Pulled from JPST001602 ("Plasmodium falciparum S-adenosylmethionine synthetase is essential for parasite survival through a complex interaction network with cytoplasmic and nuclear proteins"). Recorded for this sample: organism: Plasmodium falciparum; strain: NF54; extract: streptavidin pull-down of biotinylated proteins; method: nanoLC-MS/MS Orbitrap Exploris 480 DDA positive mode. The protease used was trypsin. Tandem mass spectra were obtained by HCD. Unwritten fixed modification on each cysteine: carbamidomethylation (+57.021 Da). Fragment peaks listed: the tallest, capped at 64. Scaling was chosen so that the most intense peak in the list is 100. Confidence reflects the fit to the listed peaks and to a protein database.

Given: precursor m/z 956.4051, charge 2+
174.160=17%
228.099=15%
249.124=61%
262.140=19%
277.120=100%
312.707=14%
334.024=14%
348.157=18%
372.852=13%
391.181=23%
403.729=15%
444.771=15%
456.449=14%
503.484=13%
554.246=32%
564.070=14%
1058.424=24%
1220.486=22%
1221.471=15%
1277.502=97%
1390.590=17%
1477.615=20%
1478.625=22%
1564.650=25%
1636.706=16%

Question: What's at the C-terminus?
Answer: Residue: lysine (K).

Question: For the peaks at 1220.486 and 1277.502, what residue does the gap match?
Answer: Measured gap 57.016 versus residue mass 57.021: a match to glycine (G).

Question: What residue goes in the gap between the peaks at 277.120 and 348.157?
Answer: Here the gap is 71.037, a match for alanine (A) with its residue mass of 71.037.

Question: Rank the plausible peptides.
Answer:
  FEASSLGYCDEVYEDK (near certain, 99%)

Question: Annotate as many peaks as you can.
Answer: 249.124 a2 | 262.140 y2 | 277.120 b2 | 348.157 b3 | 391.181 y3 | 554.246 y4 | 1220.486 y9 | 1277.502 y10 | 1390.590 y11 | 1477.615 y12 | 1478.625 y12 iso1 | 1564.650 y13

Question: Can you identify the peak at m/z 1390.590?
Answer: It is y11 at m/z 1390.590: the last 11 residues (LGYCDEVYEDK), charge 1+.

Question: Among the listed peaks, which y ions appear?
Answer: y2, y3, y4, y9, y10, y11, y12 and y13.